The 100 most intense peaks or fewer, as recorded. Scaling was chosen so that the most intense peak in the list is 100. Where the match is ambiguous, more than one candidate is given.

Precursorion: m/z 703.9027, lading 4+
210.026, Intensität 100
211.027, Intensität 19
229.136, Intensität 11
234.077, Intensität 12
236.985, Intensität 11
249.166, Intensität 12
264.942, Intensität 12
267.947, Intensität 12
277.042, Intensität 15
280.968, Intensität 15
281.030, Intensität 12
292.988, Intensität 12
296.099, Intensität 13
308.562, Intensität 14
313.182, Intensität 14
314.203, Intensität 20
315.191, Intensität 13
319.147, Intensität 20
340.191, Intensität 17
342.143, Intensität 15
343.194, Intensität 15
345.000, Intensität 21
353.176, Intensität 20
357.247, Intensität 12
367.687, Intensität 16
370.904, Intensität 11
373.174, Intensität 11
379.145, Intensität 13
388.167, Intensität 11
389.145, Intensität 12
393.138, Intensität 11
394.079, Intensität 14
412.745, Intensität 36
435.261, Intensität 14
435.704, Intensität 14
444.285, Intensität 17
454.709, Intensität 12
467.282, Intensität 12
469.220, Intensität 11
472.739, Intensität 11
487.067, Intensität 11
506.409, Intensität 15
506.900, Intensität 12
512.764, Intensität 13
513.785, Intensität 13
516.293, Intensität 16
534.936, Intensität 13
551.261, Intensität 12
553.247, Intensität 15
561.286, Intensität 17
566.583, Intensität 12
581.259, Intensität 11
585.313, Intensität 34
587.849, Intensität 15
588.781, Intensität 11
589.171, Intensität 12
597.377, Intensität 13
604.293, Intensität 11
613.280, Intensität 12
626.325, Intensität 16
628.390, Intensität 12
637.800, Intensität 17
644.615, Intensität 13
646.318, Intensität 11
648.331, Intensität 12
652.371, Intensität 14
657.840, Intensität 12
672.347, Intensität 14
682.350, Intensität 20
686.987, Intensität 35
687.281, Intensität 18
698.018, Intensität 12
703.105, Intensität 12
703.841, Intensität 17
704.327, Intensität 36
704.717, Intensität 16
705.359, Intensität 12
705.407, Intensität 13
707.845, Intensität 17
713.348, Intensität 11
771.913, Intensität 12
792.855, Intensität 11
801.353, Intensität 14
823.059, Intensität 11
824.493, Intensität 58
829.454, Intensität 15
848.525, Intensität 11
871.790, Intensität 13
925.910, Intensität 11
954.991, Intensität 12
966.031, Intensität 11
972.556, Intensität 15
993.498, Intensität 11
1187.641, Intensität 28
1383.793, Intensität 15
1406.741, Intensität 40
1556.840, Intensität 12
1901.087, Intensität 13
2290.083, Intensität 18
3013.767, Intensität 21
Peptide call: LLQQHIISLQQPEQLASQSLLSPLK
Confidence: about even
Precursor neutral mass: 2811.582 Da
Assigned peaks: 357.247 is y(3), 444.285 is y(4), 467.282 is b(8)^2+, 513.785 is y(10)-17^2+, 587.849 is b(10)^2+, 972.556 is y(9)

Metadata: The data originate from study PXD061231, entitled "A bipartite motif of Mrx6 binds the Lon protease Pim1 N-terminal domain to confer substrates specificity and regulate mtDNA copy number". The sample was obtained from Saccharomyces cerevisiae. The enzyme used for digestion was trypsin. The mass spectrometer was impact II. Fragment peaks have been charge-reduced to 1+ wherever their charge could be determined.